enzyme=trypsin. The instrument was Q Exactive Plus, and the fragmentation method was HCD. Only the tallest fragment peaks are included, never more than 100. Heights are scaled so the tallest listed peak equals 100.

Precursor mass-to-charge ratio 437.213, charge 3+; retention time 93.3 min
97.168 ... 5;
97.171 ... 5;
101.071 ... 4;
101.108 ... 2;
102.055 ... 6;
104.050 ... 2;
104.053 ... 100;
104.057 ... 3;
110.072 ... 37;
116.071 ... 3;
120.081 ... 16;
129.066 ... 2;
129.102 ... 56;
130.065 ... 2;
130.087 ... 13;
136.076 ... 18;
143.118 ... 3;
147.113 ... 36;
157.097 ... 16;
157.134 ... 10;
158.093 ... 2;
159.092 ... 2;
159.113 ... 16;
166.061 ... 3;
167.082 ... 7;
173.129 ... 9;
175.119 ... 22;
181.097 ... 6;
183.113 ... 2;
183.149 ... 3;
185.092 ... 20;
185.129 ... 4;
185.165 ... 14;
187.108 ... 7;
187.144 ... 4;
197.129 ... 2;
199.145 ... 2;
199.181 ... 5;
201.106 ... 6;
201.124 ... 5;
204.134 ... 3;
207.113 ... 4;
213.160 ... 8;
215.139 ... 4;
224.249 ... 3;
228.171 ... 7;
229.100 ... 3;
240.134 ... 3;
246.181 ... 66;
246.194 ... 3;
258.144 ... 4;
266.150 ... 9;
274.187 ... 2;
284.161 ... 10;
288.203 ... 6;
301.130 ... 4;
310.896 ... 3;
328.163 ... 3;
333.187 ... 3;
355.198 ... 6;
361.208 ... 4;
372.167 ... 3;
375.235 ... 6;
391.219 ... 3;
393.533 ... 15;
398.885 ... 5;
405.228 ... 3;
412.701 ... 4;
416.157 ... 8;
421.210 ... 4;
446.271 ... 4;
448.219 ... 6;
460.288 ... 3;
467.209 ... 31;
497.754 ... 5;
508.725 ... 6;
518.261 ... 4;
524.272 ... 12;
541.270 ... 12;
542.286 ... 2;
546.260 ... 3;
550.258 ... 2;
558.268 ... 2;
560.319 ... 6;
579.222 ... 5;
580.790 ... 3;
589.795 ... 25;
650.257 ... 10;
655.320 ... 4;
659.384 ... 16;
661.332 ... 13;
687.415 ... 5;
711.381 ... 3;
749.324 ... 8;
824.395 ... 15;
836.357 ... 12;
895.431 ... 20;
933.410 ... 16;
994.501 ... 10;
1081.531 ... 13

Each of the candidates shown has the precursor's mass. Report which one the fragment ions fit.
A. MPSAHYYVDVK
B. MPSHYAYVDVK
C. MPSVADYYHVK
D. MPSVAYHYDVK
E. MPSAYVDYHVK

Answer: D
b and y ions with a match: 9 for A, 9 for B, 12 for C, 15 for D and 9 for E.

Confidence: very high, 99%
Fragment ions:
mz,ion
104.053,immonium M
246.181,y2
129.102,y1-18
110.072,immonium H
147.113,y1
589.795,y10(2+)
185.092,internal-PS
895.431,y7
136.076,immonium Y
157.097,internal-PS-28
159.113,internal-SV-28
824.395,y6
393.533,y10(3+)
130.087,y1-17
1081.531,y9
661.332,y5
541.270,y9(2+)
524.272,y4
284.161,internal-PSV
994.501,y8
266.150,internal-PSV-18
416.157,internal-HYD
187.108,internal-SV
167.082,internal-PS-18
228.171,y2-18
448.219,y7(2+)
201.106,a2
355.198,internal-PSVA
497.754,y8(2+)
579.222,internal-YHYD
518.261,internal-PSVAY
421.210,internal-SVAY
361.208,y3
258.144,internal-SVA
301.130,internal-YH
655.320,precursor(2+)
412.701,y6(2+)
229.100,b2
240.134,internal-SVA-18
580.790,y10-18(2+)
372.167,internal-AYH
101.108,immonium K